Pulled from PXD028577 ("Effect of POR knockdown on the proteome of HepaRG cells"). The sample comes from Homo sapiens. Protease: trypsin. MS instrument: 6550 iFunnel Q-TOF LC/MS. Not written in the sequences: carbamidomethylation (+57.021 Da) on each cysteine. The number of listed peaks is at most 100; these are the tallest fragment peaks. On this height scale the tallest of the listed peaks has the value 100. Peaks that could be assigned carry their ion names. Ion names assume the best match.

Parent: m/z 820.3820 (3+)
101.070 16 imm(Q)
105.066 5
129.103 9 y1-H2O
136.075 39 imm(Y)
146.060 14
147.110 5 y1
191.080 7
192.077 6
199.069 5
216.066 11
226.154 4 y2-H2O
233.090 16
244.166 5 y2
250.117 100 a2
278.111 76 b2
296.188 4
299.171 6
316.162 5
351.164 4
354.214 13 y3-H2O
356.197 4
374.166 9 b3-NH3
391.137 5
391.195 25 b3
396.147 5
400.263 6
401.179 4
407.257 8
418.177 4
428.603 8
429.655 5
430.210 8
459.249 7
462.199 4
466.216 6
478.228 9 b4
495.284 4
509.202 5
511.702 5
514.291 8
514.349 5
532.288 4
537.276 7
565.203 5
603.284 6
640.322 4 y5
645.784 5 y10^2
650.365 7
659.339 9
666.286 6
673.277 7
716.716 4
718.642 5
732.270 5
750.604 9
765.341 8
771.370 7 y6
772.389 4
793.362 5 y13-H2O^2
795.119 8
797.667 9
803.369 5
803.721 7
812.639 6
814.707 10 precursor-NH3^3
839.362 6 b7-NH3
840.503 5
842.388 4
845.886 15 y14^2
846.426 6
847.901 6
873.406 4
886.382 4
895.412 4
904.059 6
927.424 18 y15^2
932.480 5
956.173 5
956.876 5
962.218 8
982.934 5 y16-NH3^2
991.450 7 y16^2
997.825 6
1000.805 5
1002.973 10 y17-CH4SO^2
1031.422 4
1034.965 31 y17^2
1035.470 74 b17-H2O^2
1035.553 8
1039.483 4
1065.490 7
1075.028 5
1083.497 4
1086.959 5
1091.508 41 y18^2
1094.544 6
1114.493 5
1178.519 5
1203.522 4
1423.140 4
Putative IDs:
#1 NYISQYSEIAIQM(+15.99)MMHMQPK, tentative, 60%
#2 NYISQYSEIAIQMM(+15.99)MHMQPK, doubtful, 35%
#3 NYISQYSEIAIQMMM(+15.99)HMQPK, doubtful, 5%
Organism: Homo sapiens; Neutral mass: 2458.124 Da